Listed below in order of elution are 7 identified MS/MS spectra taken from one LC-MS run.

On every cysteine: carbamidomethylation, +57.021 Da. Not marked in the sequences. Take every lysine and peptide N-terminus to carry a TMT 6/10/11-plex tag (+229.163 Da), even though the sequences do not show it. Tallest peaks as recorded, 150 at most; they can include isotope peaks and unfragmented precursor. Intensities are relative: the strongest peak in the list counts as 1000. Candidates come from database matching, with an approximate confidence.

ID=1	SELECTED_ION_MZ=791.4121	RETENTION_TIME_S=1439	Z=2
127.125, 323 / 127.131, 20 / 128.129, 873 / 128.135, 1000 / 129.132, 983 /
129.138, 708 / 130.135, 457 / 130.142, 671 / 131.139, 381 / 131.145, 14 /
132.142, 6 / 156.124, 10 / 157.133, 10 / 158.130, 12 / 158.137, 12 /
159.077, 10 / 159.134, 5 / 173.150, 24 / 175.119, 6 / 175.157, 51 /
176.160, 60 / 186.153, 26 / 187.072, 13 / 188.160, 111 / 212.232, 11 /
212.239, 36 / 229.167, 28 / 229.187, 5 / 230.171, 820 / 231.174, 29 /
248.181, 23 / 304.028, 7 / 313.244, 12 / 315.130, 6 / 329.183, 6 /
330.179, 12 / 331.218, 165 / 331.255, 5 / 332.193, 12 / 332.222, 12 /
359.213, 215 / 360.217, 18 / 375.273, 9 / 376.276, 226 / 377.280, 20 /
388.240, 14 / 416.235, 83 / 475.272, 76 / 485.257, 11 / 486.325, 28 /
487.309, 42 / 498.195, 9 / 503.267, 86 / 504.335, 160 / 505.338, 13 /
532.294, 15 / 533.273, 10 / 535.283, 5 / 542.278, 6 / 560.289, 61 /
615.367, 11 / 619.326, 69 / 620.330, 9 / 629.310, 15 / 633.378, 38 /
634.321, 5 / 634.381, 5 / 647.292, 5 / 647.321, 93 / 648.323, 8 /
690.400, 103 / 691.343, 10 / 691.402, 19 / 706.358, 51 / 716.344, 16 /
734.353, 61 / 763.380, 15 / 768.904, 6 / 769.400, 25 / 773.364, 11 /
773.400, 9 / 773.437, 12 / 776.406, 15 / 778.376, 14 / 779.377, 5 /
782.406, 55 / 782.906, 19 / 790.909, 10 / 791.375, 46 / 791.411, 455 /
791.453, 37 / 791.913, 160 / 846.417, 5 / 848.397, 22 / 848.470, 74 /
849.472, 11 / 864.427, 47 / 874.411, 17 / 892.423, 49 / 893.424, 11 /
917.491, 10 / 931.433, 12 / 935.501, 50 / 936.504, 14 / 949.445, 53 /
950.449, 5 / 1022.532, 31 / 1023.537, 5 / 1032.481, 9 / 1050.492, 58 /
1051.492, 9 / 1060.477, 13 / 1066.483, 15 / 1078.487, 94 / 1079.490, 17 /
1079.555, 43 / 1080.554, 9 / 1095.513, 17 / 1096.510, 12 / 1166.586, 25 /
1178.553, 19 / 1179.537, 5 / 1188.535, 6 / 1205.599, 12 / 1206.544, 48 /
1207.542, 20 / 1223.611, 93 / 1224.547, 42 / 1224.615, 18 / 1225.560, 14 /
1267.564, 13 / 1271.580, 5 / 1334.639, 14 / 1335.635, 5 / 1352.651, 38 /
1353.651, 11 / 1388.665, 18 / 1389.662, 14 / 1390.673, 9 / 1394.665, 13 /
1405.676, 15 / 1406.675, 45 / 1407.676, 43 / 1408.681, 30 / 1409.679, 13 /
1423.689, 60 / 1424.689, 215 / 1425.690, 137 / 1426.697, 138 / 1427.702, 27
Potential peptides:
1. EGSGSSGTGEQK - 99%
Mass error: +3.1 ppm
Peak assignments: 127.125 = reporter, 127.131 = reporter, 128.129 = reporter, 128.135 = reporter, 129.132 = reporter, 129.138 = reporter, 130.135 = reporter, 130.142 = reporter, 131.139 = reporter, 131.145 = reporter, 132.142 = reporter+i, 159.077 = internal-GT, 187.072 = internal-GE, 230.171 = intact tag, 231.174 = intact tag+i, 315.130 = internal-GEQ, 331.218 = a1, 332.222 = a1+i, 359.213 = b1, 360.217 = b1+i, 376.276 = y1, 377.280 = y1+i, 388.240 = a2, 416.235 = b2, 475.272 = a3, 485.257 = b3-H2O, 486.325 = y2-H2O, 487.309 = y2-NH3, 503.267 = b3, 504.335 = y2, 505.338 = y2+i, 532.294 = a4, 542.278 = b4-H2O, 560.289 = b4, 615.367 = y3-H2O, 619.326 = a5, 620.330 = a5+i, 629.310 = b5-H2O, 633.378 = y3, 634.381 = y3+i, 647.321 = b5, 648.323 = b5+i, 690.400 = y4, 691.402 = y4+i, 706.358 = a6, 716.344 = b6-H2O, 734.353 = b6, 773.364 = b7-H2O, 773.437 = y5-H2O, 782.406 = precursor-H2O^2, 782.906 = precursor-H2O^2+i, 791.411 = precursor^2, 791.913 = precursor^2+i, 848.470 = y6, 849.472 = y6+i, 864.427 = a8, 874.411 = b8-H2O, 892.423 = b8, 893.424 = b8+i, 917.491 = y7-H2O, 931.433 = b9-H2O, 935.501 = y7, 936.504 = y7+i, 949.445 = b9, 950.449 = b9+i, 1022.532 = y8, 1023.537 = y8+i, 1050.492 = a10, 1051.492 = a10+i, 1060.477 = b10-H2O, 1078.487 = b10, 1079.490 = b10+i, 1079.555 = y9, 1080.554 = y9+i, 1166.586 = y10, 1178.553 = a11, 1188.535 = b11-H2O, 1205.599 = y11-H2O, 1206.544 = b11, 1207.542 = b11+i, 1223.611 = y11, 1224.615 = y11+i

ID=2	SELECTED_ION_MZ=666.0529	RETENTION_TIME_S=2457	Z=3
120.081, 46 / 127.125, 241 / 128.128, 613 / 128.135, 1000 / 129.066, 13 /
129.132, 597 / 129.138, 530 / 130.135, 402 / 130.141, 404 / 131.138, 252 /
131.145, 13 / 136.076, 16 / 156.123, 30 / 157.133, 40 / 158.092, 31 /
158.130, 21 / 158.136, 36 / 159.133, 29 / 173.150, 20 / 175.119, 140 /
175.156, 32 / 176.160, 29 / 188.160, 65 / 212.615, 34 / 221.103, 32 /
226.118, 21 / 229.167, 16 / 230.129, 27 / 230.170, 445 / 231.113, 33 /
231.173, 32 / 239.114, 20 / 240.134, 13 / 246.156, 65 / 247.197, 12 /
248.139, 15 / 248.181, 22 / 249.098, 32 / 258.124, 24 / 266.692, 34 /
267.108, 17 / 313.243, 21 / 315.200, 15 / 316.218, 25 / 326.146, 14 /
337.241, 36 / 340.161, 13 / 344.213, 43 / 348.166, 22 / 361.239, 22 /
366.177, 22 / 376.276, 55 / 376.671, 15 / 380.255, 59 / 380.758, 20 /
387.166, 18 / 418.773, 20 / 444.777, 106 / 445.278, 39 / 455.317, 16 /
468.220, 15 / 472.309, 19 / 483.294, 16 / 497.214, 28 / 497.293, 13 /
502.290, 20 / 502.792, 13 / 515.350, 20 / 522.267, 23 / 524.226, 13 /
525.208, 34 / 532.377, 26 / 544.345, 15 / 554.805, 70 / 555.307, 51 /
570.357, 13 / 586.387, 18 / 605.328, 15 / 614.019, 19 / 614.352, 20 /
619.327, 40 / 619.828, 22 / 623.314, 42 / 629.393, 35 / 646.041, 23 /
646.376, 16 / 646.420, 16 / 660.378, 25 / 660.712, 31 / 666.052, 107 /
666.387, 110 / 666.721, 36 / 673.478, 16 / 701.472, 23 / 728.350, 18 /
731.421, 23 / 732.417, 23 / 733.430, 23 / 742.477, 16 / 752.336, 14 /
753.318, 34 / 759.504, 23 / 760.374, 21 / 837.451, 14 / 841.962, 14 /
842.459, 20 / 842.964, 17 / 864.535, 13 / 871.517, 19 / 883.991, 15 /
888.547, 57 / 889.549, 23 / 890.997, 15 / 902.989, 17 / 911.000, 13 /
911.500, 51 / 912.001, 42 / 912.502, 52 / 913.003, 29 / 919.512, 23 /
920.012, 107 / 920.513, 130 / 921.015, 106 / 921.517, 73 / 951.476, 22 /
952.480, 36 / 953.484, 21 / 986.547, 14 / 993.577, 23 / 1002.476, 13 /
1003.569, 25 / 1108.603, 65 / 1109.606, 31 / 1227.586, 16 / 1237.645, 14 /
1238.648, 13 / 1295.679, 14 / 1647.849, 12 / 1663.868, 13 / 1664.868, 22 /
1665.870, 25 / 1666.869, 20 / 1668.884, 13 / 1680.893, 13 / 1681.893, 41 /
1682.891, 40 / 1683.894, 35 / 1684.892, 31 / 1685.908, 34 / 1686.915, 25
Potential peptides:
1. NKYEDEINKR - 99%
Mass error: +0.5 ppm
Peak assignments: 127.125 = reporter, 128.128 = reporter, 128.135 = reporter, 129.132 = reporter, 129.138 = reporter, 130.135 = reporter, 130.141 = reporter, 131.138 = reporter, 131.145 = reporter, 136.076 = Imm-Y, 158.092 = y1-NH3, 175.119 = y1, 230.170 = intact tag, 231.173 = intact tag+i, 266.692 = y2^2, 315.200 = y3-NH3^2, 316.218 = a1, 344.213 = b1, 380.255 = y4^2, 380.758 = y4^2+i, 444.777 = y5^2, 445.278 = y5^2+i, 497.293 = b4^2, 502.290 = y6^2, 502.792 = y6^2+i, 515.350 = y2-NH3, 532.377 = y2, 554.805 = b5^2, 555.307 = b5^2+i, 619.327 = b6^2, 619.828 = b6^2+i, 629.393 = y3-NH3, 646.420 = y3, 660.378 = precursor-NH3^3, 660.712 = precursor-NH3^3+i, 666.052 = precursor^3, 666.387 = precursor^3+i, 666.721 = precursor^3+2i, 673.478 = a2, 701.472 = b2, 742.477 = y4-NH3, 759.504 = y4, 864.535 = b3, 871.517 = y5-NH3, 888.547 = y5, 889.549 = y5+i, 986.547 = y6-NH3, 993.577 = b4, 1003.569 = y6, 1108.603 = b5, 1109.606 = b5+i, 1237.645 = b6, 1238.648 = b6+i, 1295.679 = y8

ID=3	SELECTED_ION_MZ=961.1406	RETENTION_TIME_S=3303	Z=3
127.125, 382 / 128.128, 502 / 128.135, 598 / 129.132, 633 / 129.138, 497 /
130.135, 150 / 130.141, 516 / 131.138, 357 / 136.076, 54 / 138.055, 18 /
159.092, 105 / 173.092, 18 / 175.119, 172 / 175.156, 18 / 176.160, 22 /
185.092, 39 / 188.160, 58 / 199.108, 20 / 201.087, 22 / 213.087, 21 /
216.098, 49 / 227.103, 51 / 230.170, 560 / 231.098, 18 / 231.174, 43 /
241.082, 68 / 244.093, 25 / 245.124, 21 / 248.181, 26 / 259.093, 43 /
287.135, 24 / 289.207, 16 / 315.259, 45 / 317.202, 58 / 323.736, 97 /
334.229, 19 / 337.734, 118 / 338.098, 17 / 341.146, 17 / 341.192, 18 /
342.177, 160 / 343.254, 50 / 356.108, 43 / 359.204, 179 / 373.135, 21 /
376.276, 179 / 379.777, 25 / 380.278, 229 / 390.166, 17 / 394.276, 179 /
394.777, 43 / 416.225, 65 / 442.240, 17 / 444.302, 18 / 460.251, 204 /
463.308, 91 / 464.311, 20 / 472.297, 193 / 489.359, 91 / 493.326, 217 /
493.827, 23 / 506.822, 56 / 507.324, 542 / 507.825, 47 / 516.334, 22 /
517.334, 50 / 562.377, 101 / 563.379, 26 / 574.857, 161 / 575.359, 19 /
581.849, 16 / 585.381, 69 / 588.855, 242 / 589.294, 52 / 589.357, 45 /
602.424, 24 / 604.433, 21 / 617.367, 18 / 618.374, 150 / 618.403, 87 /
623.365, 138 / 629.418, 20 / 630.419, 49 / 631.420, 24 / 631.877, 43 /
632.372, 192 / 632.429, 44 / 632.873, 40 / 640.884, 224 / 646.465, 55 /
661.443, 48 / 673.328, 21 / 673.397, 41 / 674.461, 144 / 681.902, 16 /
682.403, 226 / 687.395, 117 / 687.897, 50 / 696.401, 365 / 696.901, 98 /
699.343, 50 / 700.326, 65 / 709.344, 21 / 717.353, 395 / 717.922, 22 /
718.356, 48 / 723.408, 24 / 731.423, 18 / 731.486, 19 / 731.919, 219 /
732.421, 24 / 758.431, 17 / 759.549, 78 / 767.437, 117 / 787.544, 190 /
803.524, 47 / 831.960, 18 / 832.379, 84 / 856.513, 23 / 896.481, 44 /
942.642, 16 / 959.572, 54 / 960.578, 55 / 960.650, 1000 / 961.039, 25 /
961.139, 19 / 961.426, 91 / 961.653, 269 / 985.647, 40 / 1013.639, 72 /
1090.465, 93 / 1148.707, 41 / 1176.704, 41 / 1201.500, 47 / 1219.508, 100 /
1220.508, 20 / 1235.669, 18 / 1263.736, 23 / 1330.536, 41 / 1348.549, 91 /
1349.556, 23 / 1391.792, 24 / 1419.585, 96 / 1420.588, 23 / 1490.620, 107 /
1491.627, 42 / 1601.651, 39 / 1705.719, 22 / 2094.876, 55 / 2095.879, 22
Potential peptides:
1. SKLPEYSQAAEEEEDQETPSR - 99%
Mass error: -1.1 ppm
Peak assignments: 127.125 = reporter, 128.128 = reporter, 128.135 = reporter, 129.132 = reporter, 129.138 = reporter, 130.135 = reporter, 130.141 = reporter, 131.138 = reporter, 136.076 = Imm-Y, 173.092 = internal-AE-CO, 175.119 = y1, 185.092 = internal-PS, 199.108 = internal-TP, 201.087 = internal-AE, 213.087 = internal-ET-H2O, 216.098 = internal-SQ, 227.103 = internal-PE, 230.170 = intact tag, 231.098 = internal-ET, 231.174 = intact tag+i, 241.082 = internal-EE-H2O, 244.093 = internal-DQ, 245.124 = y2-NH3, 259.093 = internal-EE, 287.135 = internal-SQA, 289.207 = a1, 317.202 = b1, 337.734 = b2^2, 341.192 = y3-H2O, 342.177 = y3-NH3, 359.204 = y3, 373.135 = internal-EDQ, 390.166 = internal-PEY, 394.276 = b3^2, 394.777 = b3^2+i, 442.240 = y4-H2O, 460.251 = y4, 507.324 = b5^2, 507.825 = b5^2+i, 588.855 = b6^2, 589.294 = y5, 589.357 = b6^2+i, 623.365 = b7-H2O^2, 632.372 = b7^2, 632.873 = b7^2+i, 646.465 = a2, 674.461 = b2, 687.395 = b8-H2O^2, 687.897 = b8-H2O^2+i, 696.401 = b8^2, 696.901 = b8^2+i, 699.343 = y6-H2O, 700.326 = y6-NH3, 717.353 = y6, 718.356 = y6+i, 723.408 = b9-NH3^2, 731.919 = b9^2, 732.421 = b9^2+i, 758.431 = b10-H2O^2, 759.549 = a3, 767.437 = b10^2, 787.544 = b3, 831.960 = b11^2, 832.379 = y7, 896.481 = b12^2, 961.139 = precursor^3, 985.647 = a5, 1013.639 = b5, 1090.465 = y9, 1148.707 = a6, 1176.704 = b6, 1201.500 = y10-H2O, 1219.508 = y10, 1220.508 = y10+i, 1263.736 = b7, 1330.536 = y11-H2O, 1348.549 = y11, 1349.556 = y11+i, 1391.792 = b8, 1419.585 = y12, 1420.588 = y12+i, 1490.620 = y13, 1491.627 = y13+i, 1601.651 = y14-NH3, 1705.719 = y15, 2094.876 = y18, 2095.879 = y18+i

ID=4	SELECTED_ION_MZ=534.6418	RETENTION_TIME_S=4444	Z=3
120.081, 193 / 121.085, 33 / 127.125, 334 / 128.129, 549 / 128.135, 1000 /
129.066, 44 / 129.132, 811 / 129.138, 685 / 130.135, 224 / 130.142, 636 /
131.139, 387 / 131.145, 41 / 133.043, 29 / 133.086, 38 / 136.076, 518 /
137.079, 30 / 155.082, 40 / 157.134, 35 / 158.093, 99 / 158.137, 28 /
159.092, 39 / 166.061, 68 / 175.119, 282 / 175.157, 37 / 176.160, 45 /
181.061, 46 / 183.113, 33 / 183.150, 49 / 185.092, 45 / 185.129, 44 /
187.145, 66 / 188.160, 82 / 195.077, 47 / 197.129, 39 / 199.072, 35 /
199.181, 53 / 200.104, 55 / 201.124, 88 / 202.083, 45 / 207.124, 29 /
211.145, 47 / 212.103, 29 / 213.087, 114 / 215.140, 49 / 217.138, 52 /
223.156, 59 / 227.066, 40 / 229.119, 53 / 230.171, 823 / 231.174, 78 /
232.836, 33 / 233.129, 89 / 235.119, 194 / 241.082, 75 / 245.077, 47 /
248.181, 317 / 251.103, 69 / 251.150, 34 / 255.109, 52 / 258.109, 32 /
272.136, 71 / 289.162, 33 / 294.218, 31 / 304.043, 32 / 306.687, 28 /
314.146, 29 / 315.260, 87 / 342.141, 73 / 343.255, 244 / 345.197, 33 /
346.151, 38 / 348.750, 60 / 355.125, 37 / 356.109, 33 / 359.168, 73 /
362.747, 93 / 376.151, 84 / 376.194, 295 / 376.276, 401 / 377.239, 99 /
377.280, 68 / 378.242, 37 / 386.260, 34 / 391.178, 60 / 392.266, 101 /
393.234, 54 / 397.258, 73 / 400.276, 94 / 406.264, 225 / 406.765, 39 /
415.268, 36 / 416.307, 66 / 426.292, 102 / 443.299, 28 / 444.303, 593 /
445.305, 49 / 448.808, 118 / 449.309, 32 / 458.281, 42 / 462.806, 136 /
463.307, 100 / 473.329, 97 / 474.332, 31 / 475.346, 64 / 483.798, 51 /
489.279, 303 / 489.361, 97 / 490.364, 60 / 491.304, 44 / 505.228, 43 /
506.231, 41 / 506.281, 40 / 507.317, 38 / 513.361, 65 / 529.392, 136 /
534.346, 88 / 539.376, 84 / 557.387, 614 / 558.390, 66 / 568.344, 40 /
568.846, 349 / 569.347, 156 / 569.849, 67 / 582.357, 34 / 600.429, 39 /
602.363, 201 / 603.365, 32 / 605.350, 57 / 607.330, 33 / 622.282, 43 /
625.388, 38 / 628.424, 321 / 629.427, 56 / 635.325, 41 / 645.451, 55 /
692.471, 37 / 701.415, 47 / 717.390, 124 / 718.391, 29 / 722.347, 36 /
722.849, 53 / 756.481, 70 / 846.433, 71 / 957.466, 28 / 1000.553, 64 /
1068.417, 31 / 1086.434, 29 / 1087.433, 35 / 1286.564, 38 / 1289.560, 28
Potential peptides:
1. LTLAQEDLISNR - 99%
Mass error: +3.0 ppm
Peak assignments: 127.125 = reporter, 128.129 = reporter, 128.135 = reporter, 129.132 = reporter, 129.138 = reporter, 130.135 = reporter, 130.142 = reporter, 131.139 = reporter, 131.145 = reporter, 158.093 = y1-NH3, 175.119 = y1, 230.171 = intact tag, 231.174 = intact tag+i, 272.136 = y2-NH3, 289.162 = y2, 315.260 = a1, 343.255 = b1, 359.168 = y3-NH3, 376.194 = y3, 416.307 = a2, 426.292 = b2-H2O, 444.303 = b2, 445.305 = b2+i, 489.279 = y4, 529.392 = a3, 539.376 = b3-H2O, 557.387 = b3, 558.390 = b3+i, 600.429 = a4, 602.363 = y5, 603.365 = y5+i, 628.424 = b4, 629.427 = b4+i, 717.390 = y6, 718.391 = y6+i, 756.481 = b5, 846.433 = y7, 957.466 = y8-NH3, 1000.553 = b7

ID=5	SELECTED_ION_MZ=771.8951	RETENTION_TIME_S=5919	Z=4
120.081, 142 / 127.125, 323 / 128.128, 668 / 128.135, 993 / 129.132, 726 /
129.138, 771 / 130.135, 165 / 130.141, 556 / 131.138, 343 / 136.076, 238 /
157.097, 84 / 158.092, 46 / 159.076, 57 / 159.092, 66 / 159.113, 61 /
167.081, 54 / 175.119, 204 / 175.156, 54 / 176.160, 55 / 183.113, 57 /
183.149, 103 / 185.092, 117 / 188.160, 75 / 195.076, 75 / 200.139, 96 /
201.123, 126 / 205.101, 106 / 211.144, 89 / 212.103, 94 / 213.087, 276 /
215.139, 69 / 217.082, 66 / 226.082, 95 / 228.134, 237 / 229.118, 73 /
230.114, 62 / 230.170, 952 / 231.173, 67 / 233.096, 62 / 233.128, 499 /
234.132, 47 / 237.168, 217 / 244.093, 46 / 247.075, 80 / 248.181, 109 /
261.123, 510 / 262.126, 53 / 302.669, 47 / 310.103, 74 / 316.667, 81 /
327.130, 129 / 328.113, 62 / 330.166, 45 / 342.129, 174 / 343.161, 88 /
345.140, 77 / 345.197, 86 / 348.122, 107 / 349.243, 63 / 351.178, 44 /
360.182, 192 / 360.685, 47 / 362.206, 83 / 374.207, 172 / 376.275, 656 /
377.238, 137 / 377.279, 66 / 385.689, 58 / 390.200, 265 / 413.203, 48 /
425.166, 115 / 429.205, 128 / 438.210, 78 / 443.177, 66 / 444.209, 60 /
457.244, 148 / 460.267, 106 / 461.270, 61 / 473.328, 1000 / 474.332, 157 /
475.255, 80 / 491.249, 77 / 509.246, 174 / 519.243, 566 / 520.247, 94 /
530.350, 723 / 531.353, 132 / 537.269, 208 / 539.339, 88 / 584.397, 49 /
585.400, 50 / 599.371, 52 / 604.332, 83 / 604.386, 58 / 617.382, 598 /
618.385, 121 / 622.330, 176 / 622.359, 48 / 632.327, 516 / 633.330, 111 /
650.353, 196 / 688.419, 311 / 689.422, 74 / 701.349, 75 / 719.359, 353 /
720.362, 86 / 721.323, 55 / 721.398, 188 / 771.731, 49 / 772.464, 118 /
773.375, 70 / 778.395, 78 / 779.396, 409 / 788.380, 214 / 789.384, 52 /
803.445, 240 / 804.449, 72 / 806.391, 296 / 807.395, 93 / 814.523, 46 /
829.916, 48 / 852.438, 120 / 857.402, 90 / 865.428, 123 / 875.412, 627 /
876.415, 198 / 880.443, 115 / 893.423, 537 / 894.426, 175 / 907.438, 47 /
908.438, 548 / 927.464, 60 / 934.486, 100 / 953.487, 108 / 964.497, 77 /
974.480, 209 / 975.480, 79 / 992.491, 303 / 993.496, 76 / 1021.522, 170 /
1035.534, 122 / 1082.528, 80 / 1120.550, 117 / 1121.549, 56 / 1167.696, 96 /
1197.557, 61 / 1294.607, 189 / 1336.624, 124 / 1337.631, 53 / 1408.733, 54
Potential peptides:
1. CELSSSVQTDINLPYLTMDASGPK - 99%
Mass error: -1.6 ppm
Peak assignments: 127.125 = reporter, 128.128 = reporter, 128.135 = reporter, 129.132 = reporter, 129.138 = reporter, 130.135 = reporter, 130.141 = reporter, 131.138 = reporter, 136.076 = Imm-Y, 159.076 = internal-AS, 183.113 = internal-LS-H2O, 183.149 = internal-LP-CO, 200.139 = internal-VQ-CO, 201.123 = internal-LS, 205.101 = internal-TM-CO, 211.144 = internal-LP, 212.103 = internal-QT-H2O, 215.139 = internal-LT, 217.082 = internal-TD, 228.134 = internal-VQ, 229.118 = internal-DI, 230.114 = internal-QT, 230.170 = intact tag, 231.173 = intact tag+i, 233.096 = internal-TM, 233.128 = internal-PY-CO, 234.132 = internal-PY-CO+i, 237.168 = y2^2, 247.075 = internal-MD, 261.123 = internal-PY, 262.126 = internal-PY+i, 327.130 = internal-QTD-H2O, 330.166 = internal-ELS, 343.161 = internal-DIN, 345.140 = internal-QTD, 348.122 = internal-TMD, 362.206 = a1, 374.207 = internal-LPY, 376.275 = y1, 377.279 = y1+i, 390.200 = b1, 444.209 = internal-VQTD, 473.328 = y2, 474.332 = y2+i, 475.255 = internal-PYLT, 491.249 = a2, 509.246 = internal-YLTM, 519.243 = b2, 520.247 = b2+i, 530.350 = y3, 531.353 = y3+i, 599.371 = y4-H2O, 604.332 = a3, 617.382 = y4, 618.385 = y4+i, 632.327 = b3, 633.330 = b3+i, 688.419 = y5, 689.422 = y5+i, 701.349 = b4-H2O, 719.359 = b4, 720.362 = b4+i, 721.323 = internal-PYLTMD, 778.395 = a5, 788.380 = b5-H2O, 789.384 = b5-H2O+i, 803.445 = y6, 804.449 = y6+i, 806.391 = b5, 807.395 = b5+i, 865.428 = a6, 875.412 = b6-H2O, 876.415 = b6-H2O+i, 893.423 = b6, 894.426 = b6+i, 934.486 = y7, 964.497 = a7, 974.480 = b7-H2O, 975.480 = b7-H2O+i, 992.491 = b7, 993.496 = b7+i, 1035.534 = y8, 1120.550 = b8, 1121.549 = b8+i, 1336.624 = b10, 1337.631 = b10+i, 1408.733 = y11

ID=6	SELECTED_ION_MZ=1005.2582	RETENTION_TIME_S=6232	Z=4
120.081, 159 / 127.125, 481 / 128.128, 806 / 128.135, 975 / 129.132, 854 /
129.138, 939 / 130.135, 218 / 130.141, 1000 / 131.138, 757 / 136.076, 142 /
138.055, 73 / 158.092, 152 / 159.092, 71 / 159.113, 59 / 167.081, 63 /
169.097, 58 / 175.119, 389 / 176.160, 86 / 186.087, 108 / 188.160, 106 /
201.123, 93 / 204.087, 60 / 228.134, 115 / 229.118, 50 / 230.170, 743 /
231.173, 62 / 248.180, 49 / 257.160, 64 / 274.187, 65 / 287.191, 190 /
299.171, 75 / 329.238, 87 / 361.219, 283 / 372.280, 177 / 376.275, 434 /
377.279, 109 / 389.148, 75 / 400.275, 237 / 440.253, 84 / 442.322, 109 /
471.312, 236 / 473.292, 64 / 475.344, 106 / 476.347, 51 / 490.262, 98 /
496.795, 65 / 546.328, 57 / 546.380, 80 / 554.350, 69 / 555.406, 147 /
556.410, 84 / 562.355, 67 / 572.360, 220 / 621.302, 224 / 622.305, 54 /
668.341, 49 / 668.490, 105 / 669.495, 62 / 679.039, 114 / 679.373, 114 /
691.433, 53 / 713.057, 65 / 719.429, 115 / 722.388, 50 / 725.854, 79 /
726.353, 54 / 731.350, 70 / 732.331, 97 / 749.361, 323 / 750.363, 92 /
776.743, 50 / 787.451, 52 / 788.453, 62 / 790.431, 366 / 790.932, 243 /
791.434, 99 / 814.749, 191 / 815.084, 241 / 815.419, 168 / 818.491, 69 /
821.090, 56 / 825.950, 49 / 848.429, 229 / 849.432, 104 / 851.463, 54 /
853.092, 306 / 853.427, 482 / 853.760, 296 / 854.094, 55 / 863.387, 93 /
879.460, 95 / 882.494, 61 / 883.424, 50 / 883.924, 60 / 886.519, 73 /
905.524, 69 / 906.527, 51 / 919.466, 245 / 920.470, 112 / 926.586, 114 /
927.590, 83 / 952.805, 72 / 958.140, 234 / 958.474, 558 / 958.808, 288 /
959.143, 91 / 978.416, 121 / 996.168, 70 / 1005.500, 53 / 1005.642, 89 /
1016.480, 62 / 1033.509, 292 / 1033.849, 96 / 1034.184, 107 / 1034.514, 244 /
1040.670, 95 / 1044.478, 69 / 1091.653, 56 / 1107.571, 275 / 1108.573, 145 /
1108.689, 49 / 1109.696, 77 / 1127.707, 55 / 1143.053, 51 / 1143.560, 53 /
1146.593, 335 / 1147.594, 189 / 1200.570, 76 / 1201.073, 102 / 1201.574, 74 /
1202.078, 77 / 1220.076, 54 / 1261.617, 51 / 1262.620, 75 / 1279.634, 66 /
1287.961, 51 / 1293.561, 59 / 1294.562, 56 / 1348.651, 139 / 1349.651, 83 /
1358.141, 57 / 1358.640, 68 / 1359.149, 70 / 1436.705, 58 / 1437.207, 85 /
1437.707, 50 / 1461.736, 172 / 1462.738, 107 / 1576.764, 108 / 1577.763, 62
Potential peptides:
1. GLATFCLDKDALRDEYDDLSDLNAVQMESVR - 99%
Mass error: +4.3 ppm
Peak assignments: 120.081 = Imm-F, 127.125 = reporter, 128.128 = reporter, 128.135 = reporter, 129.132 = reporter, 129.138 = reporter, 130.135 = reporter, 130.141 = reporter, 131.138 = reporter, 136.076 = Imm-Y, 158.092 = y1-NH3, 175.119 = y1, 186.087 = internal-NA, 201.123 = internal-LS, 228.134 = internal-LN, 229.118 = internal-LD, 230.170 = intact tag, 231.173 = intact tag+i, 257.160 = y2-NH3, 274.187 = y2, 287.191 = b1, 299.171 = internal-LNA, 361.219 = y3, 372.280 = a2, 389.148 = internal-CLD, 400.275 = b2, 471.312 = b3, 473.292 = internal-DK, 490.262 = y4, 554.350 = b4-H2O, 572.360 = b4, 621.302 = y5, 622.305 = y5+i, 679.039 = b14^3, 679.373 = b14^3+i, 691.433 = a5, 719.429 = b5, 731.350 = y6-H2O, 732.331 = y6-NH3, 749.361 = y6, 750.363 = y6+i, 790.431 = b10^2, 790.932 = b10^2+i, 791.434 = b10^2+2i, 814.749 = b17^3, 815.084 = b17^3+i, 815.419 = b17^3+2i, 825.950 = b11^2, 848.429 = y7, 849.432 = y7+i, 851.463 = a6, 853.092 = b18^3, 853.427 = b18^3+i, 853.760 = b18^3+2i, 854.094 = b18^3+3i, 879.460 = b6, 882.494 = b12^2, 919.466 = y8, 920.470 = y8+i, 958.140 = b21^3, 958.474 = b21^3+i, 958.808 = b21^3+2i, 959.143 = b21^3+3i, 1016.480 = y9-NH3, 1033.509 = y9, 1034.514 = y9+i, 1107.571 = b8, 1108.573 = b8+i, 1146.593 = y10, 1147.594 = y10+i, 1220.076 = y21^2, 1261.617 = y11, 1262.620 = y11+i, 1348.651 = y12, 1349.651 = y12+i, 1436.705 = b21^2, 1437.207 = b21^2+i, 1437.707 = b21^2+2i, 1461.736 = y13, 1462.738 = y13+i, 1576.764 = y14, 1577.763 = y14+i

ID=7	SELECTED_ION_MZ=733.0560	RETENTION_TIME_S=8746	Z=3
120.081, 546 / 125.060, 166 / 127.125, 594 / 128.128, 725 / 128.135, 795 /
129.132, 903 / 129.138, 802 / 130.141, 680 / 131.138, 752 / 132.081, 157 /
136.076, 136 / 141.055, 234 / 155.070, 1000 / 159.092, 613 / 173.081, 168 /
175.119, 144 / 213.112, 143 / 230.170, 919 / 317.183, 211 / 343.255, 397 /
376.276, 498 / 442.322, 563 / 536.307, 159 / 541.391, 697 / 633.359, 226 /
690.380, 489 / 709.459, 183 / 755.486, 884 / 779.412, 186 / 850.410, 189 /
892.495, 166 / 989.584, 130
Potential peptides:
1. LVVVDFSATWCGPCK - 99%
Mass error: -0.7 ppm
Peak assignments: 120.081 = Imm-F, 127.125 = reporter, 128.128 = reporter, 128.135 = reporter, 129.132 = reporter, 129.138 = reporter, 130.141 = reporter, 131.138 = reporter, 159.092 = Imm-W, 230.170 = intact tag, 317.183 = y3^2, 343.255 = b1, 376.276 = y1, 442.322 = b2, 536.307 = y2, 541.391 = b3, 633.359 = y3, 690.380 = y4, 755.486 = b5, 850.410 = y5, 989.584 = b7

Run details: organism=Mus musculus. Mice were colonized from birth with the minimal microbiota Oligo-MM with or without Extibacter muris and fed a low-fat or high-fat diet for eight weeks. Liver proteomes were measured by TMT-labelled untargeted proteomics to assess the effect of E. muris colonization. Conditions of this sample: material: liver. Digested with trypsin. MS/MS acquired on Q Exactive HF.